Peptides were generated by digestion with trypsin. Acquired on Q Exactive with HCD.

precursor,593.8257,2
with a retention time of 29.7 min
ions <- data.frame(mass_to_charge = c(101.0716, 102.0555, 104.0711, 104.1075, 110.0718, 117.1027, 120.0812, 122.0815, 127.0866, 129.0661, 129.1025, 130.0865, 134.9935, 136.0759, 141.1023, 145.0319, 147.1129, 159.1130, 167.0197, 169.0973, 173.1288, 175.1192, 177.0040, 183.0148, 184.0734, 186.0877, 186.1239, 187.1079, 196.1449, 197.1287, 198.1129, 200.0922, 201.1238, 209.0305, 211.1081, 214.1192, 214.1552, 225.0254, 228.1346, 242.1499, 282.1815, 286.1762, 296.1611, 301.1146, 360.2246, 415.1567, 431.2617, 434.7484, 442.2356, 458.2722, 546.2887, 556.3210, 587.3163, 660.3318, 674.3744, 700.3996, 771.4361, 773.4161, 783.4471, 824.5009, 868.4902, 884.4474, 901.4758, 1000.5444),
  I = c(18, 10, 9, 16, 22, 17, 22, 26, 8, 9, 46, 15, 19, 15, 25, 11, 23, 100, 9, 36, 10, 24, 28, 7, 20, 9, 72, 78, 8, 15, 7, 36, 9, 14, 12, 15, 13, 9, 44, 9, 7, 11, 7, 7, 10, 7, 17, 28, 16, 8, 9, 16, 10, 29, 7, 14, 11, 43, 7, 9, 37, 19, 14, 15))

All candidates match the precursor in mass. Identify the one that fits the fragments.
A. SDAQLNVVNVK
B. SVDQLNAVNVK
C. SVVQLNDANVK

SVVQLNDANVK, option C.

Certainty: 99%
Annotation:
- 101.0716: imm(Q)
- 129.1025: y1-H2O
- 130.0865: y1-NH3
- 147.1129: y1
- 159.1130: a2
- 169.0973: b2-H2O
- 187.1079: b2
- 286.1762: b3
- 301.1146: internal-NDA
- 360.2246: y3
- 415.1567: internal-NDAN
- 431.2617: y4
- 442.2356: y8-H2O^2
- 546.2887: y5
- 660.3318: y6
- 773.4161: y7
- 884.4474: y8-NH3
- 901.4758: y8
- 1000.5444: y9